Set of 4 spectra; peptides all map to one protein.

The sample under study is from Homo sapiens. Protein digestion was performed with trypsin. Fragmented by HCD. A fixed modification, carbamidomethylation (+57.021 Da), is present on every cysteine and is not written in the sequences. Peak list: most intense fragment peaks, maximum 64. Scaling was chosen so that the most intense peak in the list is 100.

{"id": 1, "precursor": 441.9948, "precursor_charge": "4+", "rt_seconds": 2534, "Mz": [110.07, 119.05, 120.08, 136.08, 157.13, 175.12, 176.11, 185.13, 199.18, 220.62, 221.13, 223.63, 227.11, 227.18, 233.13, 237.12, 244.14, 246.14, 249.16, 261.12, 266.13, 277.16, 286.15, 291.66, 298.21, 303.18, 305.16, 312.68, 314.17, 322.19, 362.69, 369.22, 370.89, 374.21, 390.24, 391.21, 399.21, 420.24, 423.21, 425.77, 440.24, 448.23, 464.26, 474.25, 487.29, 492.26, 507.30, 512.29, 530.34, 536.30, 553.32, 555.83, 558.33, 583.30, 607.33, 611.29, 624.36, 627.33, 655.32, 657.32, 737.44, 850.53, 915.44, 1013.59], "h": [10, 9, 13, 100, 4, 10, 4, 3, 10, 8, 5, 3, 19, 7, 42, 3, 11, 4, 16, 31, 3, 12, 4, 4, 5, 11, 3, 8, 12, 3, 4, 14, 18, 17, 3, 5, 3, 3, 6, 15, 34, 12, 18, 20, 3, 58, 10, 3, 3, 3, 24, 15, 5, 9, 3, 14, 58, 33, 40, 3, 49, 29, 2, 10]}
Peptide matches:
1. SRFTYPYLLAIHQR | confident
Marked peaks: 136.08: Imm-Y | 624.36: y(5) | 492.26: b(4) | 737.44: y(6) | 233.13: YP-CO internal | 655.32: b(5) | 440.24: y(3) | 627.33: a(5) | 261.12: YP internal | 850.53: y(7) | 553.32: y(4) | 474.25: b(4)-H2O | 227.11: b(2)-NH3 | 464.26: a(4) | 370.89: y(9)^3 | 374.21: PYL internal | 249.16: YL-CO internal | 425.77: y(7)^2 | 555.83: y(9)^2 | 369.22: y(6)^2 | 120.08: Imm-F | 277.16: YL internal | 244.14: b(2) | 303.18: y(2) | 507.30: y(8)^2 | 1013.59: y(8) | 199.18: LL-CO internal | 175.12: y(1) | 110.07: Imm-H | 220.62: y(3)^2 | 312.68: y(5)^2 | 227.18: LL internal | 423.21: y(3)-NH3 | 558.33: PYLLA internal | 298.21: LLA internal | 391.21: b(3) | 157.13: LA-CO internal | 286.15: y(2)-NH3 | 266.13: HQ internal | 607.33: y(5)-NH3 | 487.29: PYLL internal | 390.24: YLL internal | 420.24: y(13)^4 | 536.30: y(4)-NH3 | 322.19: AIH internal | 185.13: LA internal | 915.44: b(7)

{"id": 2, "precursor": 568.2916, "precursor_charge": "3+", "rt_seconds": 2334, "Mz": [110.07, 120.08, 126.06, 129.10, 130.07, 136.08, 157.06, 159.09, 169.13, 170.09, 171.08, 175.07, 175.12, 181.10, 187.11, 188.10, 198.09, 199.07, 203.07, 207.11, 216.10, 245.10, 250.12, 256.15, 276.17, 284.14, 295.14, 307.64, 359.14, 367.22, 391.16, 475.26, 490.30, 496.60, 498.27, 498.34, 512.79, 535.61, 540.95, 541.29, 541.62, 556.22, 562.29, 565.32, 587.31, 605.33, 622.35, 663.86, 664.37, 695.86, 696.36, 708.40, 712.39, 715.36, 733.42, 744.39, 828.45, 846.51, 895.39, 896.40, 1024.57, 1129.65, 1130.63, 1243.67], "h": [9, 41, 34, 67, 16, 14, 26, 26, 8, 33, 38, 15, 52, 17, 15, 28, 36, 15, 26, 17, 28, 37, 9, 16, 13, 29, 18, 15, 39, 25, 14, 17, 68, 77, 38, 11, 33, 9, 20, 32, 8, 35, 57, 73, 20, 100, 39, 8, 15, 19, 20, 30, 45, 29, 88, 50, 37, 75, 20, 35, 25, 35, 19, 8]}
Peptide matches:
1. QSPM(+15.99)NPWLKDTLTR | confident
Marked peaks: 605.33: y(5) | 733.42: y(6) | 496.60: y(12)^3 | 846.51: y(7) | 565.32: y(9)^2 | 490.30: y(4) | 562.29: p-H2O^3 | 175.12: y(1) | 744.39: y(12)^2 | 712.39: y(12)-CH4SO^2 | 622.35: y(10)^2 | 359.14: PM(+15.99)N internal | 245.10: PM(+15.99) internal | 198.09: b(2)-H2O | 1129.65: y(9) | 556.22: b(5)-H2O | 284.14: PW internal | 188.10: a(2) | 216.10: b(2) | 159.09: Imm-W | 367.22: y(6)^2 | 696.36: y(11)^2+i | 695.86: y(11)^2 | 295.14: b(3)-H2O | 256.15: PW-CO internal | 199.07: b(2)-NH3 | 276.17: y(2) | 663.86: y(11)-CH4SO^2 | 1243.67: y(10)

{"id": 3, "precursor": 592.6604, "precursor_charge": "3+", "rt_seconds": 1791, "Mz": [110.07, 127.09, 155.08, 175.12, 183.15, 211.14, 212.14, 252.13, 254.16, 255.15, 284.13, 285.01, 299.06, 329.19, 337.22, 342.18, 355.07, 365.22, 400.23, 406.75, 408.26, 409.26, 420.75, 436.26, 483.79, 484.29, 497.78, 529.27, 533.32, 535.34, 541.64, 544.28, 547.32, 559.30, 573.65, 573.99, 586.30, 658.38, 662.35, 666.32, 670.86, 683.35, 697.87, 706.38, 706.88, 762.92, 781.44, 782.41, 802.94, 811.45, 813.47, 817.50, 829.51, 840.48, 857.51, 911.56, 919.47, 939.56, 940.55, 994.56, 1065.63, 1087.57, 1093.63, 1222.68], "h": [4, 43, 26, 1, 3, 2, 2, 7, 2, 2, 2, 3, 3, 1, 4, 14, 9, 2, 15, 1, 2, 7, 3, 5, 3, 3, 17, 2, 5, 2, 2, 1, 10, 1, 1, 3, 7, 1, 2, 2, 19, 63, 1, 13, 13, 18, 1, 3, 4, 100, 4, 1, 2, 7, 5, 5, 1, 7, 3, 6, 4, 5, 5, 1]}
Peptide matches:
1. GPPLAPRPAHVPGEAGPR | confident
Marked peaks: 811.45: y(16)^2 | 683.35: y(7) | 127.09: a(2) | 155.08: b(2) | 670.86: y(13)^2 | 762.92: y(15)^2 | 497.78: b(10)^2 | 400.23: y(4) | 342.18: y(7)^2 | 706.88: y(14)^2+i | 706.38: y(14)^2 | 547.32: b(11)^2 | 586.30: y(6) | 252.13: b(3) | 994.56: b(10) | 857.51: b(9) | 1087.57: y(11) | 436.26: b(5) | 1093.63: b(11) | 110.07: Imm-H | 1065.63: a(11) | 337.22: a(4) | 802.94: y(16)-NH3^2 | 782.41: y(8) | 183.15: PL-CO internal | 255.15: y(2)-NH3 | 284.13: PGE internal | 408.26: a(5) | 535.34: PLAPR internal | 529.27: y(5) | 254.16: y(2)-H2O | 211.14: PL internal | 829.51: a(9) | 365.22: b(4) | 662.35: y(13)-NH3^2 | 666.32: y(7)-NH3 | 919.47: y(9) | 573.65: y(17)^3 | 175.12: y(1) | 697.87: y(14)-NH3^2 | 329.19: y(3) | 658.38: PRPAHV internal | 544.28: y(11)^2

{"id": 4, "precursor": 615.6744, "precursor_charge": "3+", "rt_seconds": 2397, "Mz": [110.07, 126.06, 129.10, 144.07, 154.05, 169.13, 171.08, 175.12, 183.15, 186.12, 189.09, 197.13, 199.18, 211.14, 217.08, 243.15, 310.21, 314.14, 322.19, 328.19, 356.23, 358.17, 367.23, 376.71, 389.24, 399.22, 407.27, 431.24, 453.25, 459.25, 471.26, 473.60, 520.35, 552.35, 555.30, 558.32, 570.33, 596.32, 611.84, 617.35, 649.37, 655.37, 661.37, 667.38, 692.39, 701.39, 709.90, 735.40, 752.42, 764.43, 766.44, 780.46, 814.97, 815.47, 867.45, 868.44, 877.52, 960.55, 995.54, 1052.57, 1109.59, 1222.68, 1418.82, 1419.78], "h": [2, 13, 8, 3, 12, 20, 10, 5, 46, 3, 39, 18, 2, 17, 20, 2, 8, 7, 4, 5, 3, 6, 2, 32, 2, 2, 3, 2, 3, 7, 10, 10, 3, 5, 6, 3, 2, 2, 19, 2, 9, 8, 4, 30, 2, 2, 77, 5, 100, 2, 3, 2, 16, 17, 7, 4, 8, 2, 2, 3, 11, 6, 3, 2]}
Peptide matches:
1. SEPIPVLGGKDPPVHFR | confident
Marked peaks: 752.42: y(6) | 709.90: y(13)^2 | 183.15: PI-CO internal | 189.09: a(2) | 376.71: y(6)^2 | 169.13: PV-CO internal | 217.08: b(2) | 611.84: y(11)^2 | 197.13: PV internal | 815.47: y(15)^2+i | 211.14: PI internal | 814.97: y(15)^2 | 1109.59: y(10) | 655.37: y(5) | 310.21: IPV internal | 314.14: b(3) | 867.45: y(7) | 459.25: y(3) | 358.17: GGKD internal | 1222.68: y(11) | 555.30: y(10)^2 | 735.40: y(6)-NH3 | 552.35: PVLGGK internal | 328.19: y(5)^2 | 175.12: y(1) | 322.19: y(2) | 661.37: y(12)^2 | 407.27: PIPV internal | 766.44: y(14)^2 | 356.23: LGGK internal | 186.12: GK internal | 558.32: y(4) | 520.35: PIPVL internal | 1052.57: y(9) | 110.07: Imm-H | 367.23: PVLG internal | 995.54: y(8) | 701.39: y(13)-NH3^2 | 243.15: GGK internal | 431.24: PPVH internal | 960.55: b(10)-H2O

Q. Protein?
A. Zinc finger protein 785 (ZNF785, A8K8V0).

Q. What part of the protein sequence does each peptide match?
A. GPPLAPRPAHVPGEAGPR (2-19), QSPMNPWLKDTLTR (155-168), SRFTYPYLLAIHQR (263-276), SEPIPVLGGKDPPVHFR (379-395).

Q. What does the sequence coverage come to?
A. 63 out of 405 residues (16%).